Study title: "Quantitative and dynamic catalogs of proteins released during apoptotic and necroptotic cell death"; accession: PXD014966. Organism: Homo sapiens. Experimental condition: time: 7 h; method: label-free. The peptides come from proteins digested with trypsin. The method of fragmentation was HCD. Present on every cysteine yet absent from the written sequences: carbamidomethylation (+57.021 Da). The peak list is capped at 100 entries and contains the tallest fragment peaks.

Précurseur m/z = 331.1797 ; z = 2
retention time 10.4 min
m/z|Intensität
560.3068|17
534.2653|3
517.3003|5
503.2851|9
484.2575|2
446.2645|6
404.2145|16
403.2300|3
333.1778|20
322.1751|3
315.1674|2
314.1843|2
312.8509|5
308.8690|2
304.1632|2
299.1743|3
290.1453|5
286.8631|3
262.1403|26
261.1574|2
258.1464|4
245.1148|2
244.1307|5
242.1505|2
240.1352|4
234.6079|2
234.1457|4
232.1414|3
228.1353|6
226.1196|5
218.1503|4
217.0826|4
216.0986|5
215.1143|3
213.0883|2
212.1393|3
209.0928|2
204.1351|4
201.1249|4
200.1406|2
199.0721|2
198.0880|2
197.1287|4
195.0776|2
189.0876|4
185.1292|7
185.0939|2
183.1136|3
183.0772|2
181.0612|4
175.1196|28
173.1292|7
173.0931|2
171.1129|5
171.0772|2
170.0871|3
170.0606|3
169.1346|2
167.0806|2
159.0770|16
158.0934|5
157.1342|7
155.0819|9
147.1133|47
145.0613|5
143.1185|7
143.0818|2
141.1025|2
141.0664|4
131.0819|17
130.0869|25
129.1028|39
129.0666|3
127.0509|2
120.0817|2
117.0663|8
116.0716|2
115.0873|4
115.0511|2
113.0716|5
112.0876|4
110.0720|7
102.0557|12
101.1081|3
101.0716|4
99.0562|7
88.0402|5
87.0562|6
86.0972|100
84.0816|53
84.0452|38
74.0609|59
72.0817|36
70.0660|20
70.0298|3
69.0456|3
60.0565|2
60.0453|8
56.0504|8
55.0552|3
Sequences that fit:
* TGGLADK 98%
Formula: C27H48N8O11; Error: +0.9 ppm; Backbone bonds with an ion: 6 of 6; Source protein: Kinesin-like protein KIF11 (KIF11, P52732); Position in protein: 54-60; Neutral mass: 660.345 Da; Stretches of unproven order: none
Marked peaks: 74.0609 [a1] | 84.0816 [imm K-NH3] | 86.0972 [imm L/I] | 87.0562 [int(GG-CO)] | 88.0402 [imm D] | 101.1081 [imm K] | 115.0511 [int(GG)] | 129.1028 [y1-H2O] | 130.0869 [y1-NH3] | 131.0819 [a2] | 141.0664 [b2-H2O] | 143.1185 [int(GL-CO)] | 147.1133 [y1] | 157.1342 [int(LA-CO)] | 159.0770 [b2] | 171.1129 [int(GL)] | 185.1292 [int(LA)] | 198.0880 [b3-H2O] | 216.0986 [b3] | 228.1353 [int(GGL)] | 242.1505 [int(GLA)] | 244.1307 [y2-H2O] | 245.1148 [y2-NH3] | 262.1403 [y2] | 299.1743 [int(GGLA)] | 315.1674 [y3-H2O] | 322.1751 [prec-H2O++] | 333.1778 [y3] | 446.2645 [y4] | 503.2851 [y5] | 560.3068 [y6]